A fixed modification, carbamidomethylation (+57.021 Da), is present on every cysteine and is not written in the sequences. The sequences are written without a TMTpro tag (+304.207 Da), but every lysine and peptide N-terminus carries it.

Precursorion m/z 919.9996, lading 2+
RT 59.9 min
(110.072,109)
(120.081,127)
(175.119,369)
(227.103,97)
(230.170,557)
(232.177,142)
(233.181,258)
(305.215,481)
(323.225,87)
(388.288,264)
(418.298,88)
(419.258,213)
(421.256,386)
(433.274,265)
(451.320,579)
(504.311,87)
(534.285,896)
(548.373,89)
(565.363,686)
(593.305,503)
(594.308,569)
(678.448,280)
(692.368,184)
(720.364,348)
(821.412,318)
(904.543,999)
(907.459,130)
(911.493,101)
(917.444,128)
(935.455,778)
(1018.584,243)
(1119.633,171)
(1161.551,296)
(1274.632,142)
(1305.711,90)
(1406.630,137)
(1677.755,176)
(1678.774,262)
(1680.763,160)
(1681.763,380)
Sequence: NDWTNPEINK
Assignment confidence: secure
Mods: only the fixed ones
Formula: C69[13C]14H129N17[15N]4O25
Bond coverage: 8 of 9
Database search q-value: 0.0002
Protein: ER membrane protein complex subunit 8 (EMC8, O43402)
Taxon: Homo sapiens
Stretches of unproven order: P6-E7
Marked peaks: 451.32 -> y1; 565.36 -> y2; 678.45 -> y3; 904.54 -> y5; 1018.58 -> y6; 1119.63 -> y7; 1305.71 -> y8; 419.26 -> b1; 534.29 -> b2; 720.36 -> b3; 821.41 -> b4; 935.46 -> b5; 1161.55 -> b7; 1274.63 -> b8; 917.44 -> b5-H2O; 692.37 -> a3; 907.46 -> a5; 911.49 -> prec-NH3++; 227.10 -> internal PE; 305.22 -> intact tag

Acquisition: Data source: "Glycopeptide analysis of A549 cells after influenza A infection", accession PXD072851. Host proteins cross-linked to influenza A haemagglutinin were knocked down by siRNA in A549 cells, and the effect on the host proteome and on haemagglutinin glycosylation after infection was measured. Full proteome and glycopeptide-enriched samples were TMT-labelled, pooled and pre-fractionated before LC-MS/MS; these runs are full-proteome fractions of one TMT set. Recorded for this sample: organism: Homo sapiens; influenza A virus; strain: A549; material: cells; fraction: F13. Enzyme used for proteolysis: trypsin. MS/MS fragmentation: HCD.